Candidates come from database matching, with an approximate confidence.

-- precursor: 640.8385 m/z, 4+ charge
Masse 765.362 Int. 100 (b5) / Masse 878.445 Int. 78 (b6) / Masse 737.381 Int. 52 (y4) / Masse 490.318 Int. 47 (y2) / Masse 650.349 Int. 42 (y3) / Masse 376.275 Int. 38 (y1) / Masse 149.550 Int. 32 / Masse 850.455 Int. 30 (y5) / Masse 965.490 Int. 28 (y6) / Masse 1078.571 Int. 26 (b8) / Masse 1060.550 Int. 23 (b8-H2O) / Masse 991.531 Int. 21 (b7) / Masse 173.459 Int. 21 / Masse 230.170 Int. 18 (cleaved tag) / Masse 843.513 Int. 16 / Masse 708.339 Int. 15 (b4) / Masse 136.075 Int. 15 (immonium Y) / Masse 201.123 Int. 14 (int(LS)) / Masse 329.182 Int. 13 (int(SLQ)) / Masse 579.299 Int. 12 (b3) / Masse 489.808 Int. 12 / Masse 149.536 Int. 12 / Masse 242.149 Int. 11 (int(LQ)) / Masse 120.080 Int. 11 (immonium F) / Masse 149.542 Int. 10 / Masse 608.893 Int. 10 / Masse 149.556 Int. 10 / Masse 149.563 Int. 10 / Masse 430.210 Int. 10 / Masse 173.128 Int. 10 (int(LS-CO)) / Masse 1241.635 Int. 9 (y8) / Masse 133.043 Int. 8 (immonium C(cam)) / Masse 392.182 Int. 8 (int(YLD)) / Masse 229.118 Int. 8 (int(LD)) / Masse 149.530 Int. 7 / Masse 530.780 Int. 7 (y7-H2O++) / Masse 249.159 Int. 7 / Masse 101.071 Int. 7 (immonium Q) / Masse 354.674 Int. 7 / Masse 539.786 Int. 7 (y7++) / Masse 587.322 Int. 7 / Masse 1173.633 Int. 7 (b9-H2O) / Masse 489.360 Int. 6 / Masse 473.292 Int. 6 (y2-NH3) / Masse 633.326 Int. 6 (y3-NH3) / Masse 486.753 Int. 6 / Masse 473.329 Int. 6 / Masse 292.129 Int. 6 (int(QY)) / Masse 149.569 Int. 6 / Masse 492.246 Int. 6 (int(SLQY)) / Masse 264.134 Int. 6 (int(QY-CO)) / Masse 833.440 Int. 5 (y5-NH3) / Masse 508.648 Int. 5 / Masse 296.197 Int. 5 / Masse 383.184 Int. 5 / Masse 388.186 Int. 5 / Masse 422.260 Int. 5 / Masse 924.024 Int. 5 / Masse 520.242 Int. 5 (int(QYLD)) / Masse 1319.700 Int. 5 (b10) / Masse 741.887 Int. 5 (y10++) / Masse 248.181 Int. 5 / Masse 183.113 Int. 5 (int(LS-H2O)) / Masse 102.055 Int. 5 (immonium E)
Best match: [TMT6plex]-DSFEGLLSLQYLDLSC[Carbamidomethyl]NK[TMT6plex], 99%
Elemental formula: C108[13C]8H184N24[15N]2O36S
Monoisotopic mass: 2559.3296 Da
Mass error: -1.8 ppm
Matched intensity: 76%
Bonds covered: 14 of 17
Measured neutral mass: 2559.325 Da

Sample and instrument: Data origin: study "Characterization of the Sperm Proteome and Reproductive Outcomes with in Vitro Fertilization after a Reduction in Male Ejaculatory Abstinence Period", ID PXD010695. The specimen is from Homo sapiens. The sample: material: sperm from semen; clinical group: normal. Proteolytic enzyme: trypsin. Instrument: Orbitrap Fusion, HCD.